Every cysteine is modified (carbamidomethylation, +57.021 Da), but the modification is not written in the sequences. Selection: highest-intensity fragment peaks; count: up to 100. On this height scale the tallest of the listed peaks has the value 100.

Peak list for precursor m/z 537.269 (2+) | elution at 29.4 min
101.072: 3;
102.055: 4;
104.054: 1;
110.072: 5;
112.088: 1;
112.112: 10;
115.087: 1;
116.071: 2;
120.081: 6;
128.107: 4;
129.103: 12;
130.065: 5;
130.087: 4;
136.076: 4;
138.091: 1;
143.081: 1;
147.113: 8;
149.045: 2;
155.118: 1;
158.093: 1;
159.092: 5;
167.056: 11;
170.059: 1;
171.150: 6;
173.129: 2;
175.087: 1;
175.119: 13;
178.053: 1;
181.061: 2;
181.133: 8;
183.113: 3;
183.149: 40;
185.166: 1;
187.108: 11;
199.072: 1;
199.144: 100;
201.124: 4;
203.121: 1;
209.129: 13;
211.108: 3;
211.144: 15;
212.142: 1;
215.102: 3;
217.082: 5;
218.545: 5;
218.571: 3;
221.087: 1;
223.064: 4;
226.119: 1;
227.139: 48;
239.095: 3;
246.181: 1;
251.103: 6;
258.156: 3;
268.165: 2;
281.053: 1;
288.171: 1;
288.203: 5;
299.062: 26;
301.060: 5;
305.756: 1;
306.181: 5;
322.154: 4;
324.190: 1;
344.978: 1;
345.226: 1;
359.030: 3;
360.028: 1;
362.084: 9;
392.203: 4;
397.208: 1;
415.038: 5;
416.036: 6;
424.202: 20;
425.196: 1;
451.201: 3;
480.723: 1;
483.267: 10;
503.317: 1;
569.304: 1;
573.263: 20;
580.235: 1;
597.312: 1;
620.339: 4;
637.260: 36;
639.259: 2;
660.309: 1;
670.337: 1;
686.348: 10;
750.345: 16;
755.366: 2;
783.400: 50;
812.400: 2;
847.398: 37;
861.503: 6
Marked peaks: y1 = 175.119, y2 = 322.154, y3 = 451.201, y4 = 580.235, y5 = 637.260, y6 = 750.345, y7 = 847.398, y7^2 = 424.202, b2 = 227.139, b3 = 324.190, y1-17 = 158.093, y2-64 = 258.156, y5-64 = 573.263, y6-64 = 686.348, y7-64 = 783.400, y7-64^2 = 392.203, b2-18 = 209.129, b3-18 = 306.181, a1 = 112.112, a2 = 199.144, internal PL-28 = 183.149, internal PL = 211.144, internal PLG = 268.165, internal PLGE = 397.208, E immonium = 102.055, M immonium = 104.054, R-17 immonium = 112.088
Putative IDs: {"(+26.02)-LSPLGEEM(+15.99)R": "fair, 70%", "none of these": "speculative, 30%"}

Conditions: Material from Homo sapiens was analysed. Sample conditions: material: HDL from plasma; clinical group: healthy control (potential kidney donor). Enzymatic digestion was performed using trypsin. The peptides were measured on Q Exactive.